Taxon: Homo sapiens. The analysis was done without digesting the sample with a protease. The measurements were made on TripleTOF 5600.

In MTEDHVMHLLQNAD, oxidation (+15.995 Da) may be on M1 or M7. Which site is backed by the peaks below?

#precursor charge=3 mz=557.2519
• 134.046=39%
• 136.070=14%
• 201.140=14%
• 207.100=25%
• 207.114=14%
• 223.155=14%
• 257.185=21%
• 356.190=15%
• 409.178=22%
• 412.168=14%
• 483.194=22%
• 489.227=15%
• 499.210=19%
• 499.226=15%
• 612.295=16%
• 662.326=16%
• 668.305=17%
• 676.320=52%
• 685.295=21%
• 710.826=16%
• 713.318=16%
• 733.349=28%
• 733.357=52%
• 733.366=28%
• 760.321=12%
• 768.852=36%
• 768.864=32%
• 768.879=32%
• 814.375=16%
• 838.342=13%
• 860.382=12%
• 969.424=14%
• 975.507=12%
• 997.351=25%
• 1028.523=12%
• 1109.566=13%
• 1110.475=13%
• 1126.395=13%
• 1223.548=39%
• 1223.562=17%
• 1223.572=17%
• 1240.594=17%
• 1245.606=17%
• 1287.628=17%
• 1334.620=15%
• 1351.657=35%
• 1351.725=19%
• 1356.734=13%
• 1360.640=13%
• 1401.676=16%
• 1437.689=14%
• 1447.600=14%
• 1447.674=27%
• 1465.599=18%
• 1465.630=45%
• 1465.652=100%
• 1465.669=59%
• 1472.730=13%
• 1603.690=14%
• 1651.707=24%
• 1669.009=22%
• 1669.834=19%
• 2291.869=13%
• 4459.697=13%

The site is M7: MTEDHVM[+15.9949]HLLQNAD. Agreement with b6 at 713.318 and y12 at 1437.689 is found for M7 but not for M1.

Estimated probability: 90%
Next best: M[+15.9949]TEDHVMHLLQNAD (5%)
Peak labels, taking the likeliest candidate: 134.046 is y1 | 1437.689 is y12 | 713.318 is b6 | 997.351 is b8 | 499.210 is b8++ | 1110.475 is b9 | 1223.548 is b10 | 612.295 is b10++ | 1351.657 is b11 | 676.320 is b11++ | 1465.652 is b12 | 733.349 is b12++ | 768.852 is b13++ | 710.826 is y12-NH3++ | 1287.628 is b11-CH4SO | 1334.620 is b11-NH3 | 1401.676 is b12-CH4SO | 1447.674 is b12-H2O | 1472.730 is b13-CH4SO | 760.321 is b13-NH3++ | 483.194 is internal-TEDH